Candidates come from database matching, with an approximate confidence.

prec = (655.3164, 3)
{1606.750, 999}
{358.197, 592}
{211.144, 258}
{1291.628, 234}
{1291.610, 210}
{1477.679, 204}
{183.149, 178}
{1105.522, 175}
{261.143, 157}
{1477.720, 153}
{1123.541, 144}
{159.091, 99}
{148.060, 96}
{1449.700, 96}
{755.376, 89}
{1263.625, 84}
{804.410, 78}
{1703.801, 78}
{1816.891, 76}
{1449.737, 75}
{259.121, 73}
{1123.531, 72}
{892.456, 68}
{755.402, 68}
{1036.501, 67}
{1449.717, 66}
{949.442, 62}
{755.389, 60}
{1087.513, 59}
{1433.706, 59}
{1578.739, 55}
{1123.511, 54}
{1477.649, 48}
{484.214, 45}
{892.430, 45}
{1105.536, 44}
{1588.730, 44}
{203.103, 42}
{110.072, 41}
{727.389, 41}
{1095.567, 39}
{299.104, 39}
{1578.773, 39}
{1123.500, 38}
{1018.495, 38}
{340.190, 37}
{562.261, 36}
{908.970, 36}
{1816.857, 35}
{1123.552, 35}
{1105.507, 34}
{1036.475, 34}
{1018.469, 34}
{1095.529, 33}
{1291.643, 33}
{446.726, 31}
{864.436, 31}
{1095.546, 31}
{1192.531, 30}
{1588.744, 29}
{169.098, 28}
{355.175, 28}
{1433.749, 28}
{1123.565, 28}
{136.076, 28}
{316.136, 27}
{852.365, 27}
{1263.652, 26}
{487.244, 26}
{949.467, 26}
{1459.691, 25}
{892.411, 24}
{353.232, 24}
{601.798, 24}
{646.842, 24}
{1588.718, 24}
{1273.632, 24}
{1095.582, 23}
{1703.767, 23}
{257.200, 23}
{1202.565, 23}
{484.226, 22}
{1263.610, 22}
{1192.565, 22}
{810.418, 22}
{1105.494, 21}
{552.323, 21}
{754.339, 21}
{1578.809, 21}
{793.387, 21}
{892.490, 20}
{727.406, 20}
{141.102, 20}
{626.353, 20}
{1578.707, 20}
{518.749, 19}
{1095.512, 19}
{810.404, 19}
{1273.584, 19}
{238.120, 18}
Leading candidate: VPRSWEHGSSPAWEPLE (0.99)
Molecular formula: C89H126N24O27; Calculated monoisotopic mass: 1962.9224 Da; Mass error: +2.5 ppm; Intensity explained: 62%; Backbone bonds with an ion: 12 of 16; Protein match: 5'-3' exonuclease PLD4 (PLD4, Q96BZ4); Neutral mass: 1962.927 Da
Labelled peaks: [(148.06, "y1"), (261.14, "y2"), (358.20, "y3"), (487.24, "y4"), (353.23, "b3"), (626.35, "b5"), (755.39, "b6"), (892.43, "b7"), (446.73, "b7++"), (949.47, "b8"), (1036.50, "b9"), (518.75, "b9++"), (1123.53, "b10"), (562.26, "b10++"), (1291.61, "b12"), (1477.68, "b13"), (1606.75, "b14"), (1703.80, "b15"), (1816.89, "b16"), (340.19, "y3-H2O"), (1018.50, "b9-H2O"), (1105.52, "b10-H2O"), (1202.57, "b11-H2O"), (601.80, "b11-H2O++"), (1273.58, "b12-H2O"), (1459.69, "b13-H2O"), (1588.73, "b14-H2O"), (727.39, "a6"), (1095.53, "a10"), (1263.63, "a12"), (1449.70, "a13"), (1578.74, "a14"), (141.10, "PA-CO internal"), (169.10, "PA internal"), (183.15, "PL-CO internal"), (211.14, "PL internal"), (355.18, "PAW internal"), (110.07, "immonium H"), (159.09, "immonium W")]

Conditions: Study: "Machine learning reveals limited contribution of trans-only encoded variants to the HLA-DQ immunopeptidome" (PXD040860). Species of origin: Homo sapiens. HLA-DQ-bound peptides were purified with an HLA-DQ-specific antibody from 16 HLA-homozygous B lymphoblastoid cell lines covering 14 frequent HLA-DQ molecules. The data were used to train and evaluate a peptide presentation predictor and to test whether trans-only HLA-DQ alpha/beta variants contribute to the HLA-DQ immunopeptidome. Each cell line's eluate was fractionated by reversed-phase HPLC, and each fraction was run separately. Recorded for this sample: run type: fraction series; strain: IHW09090; material: HLA-homozygous B lymphoblastoid cells; medium: RPMI with 15% fetal bovine serum and sodium pyruvate; extract: HLA-DQ-bound peptides (SPVL3 antibody affinity eluate); fraction: RP-HPLC fraction 22. Protease: none. Data were collected on TripleTOF 5600.